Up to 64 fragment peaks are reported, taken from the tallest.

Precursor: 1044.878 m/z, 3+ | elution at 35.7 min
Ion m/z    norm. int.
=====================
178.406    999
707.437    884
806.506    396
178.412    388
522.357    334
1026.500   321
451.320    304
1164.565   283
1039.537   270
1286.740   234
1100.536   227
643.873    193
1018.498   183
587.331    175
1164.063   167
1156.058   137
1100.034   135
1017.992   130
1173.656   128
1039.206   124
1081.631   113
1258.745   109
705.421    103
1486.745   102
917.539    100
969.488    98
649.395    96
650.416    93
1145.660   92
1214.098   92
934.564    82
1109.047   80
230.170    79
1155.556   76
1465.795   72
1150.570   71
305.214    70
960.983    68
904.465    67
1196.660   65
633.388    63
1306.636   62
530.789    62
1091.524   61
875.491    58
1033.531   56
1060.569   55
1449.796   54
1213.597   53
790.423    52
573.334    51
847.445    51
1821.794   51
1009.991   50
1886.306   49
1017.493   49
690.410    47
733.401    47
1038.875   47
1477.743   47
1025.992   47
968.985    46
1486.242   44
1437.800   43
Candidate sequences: no peptide assigned
Observed mass: 3131.612 Da

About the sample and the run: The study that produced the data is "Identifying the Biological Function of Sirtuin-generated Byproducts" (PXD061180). Source organism: Homo sapiens. The sample: strain: HCT116; material: cell lysate; extract: soluble fraction after 48-58 °C heat gradient; multiplexed treatments: water control, O-acetyl-ADP-ribose, ADP-ribose, nicotinamide, NAD, AMP (1 mM each). Digestion enzyme: trypsin. These are HCD spectra acquired on Orbitrap Fusion Lumos.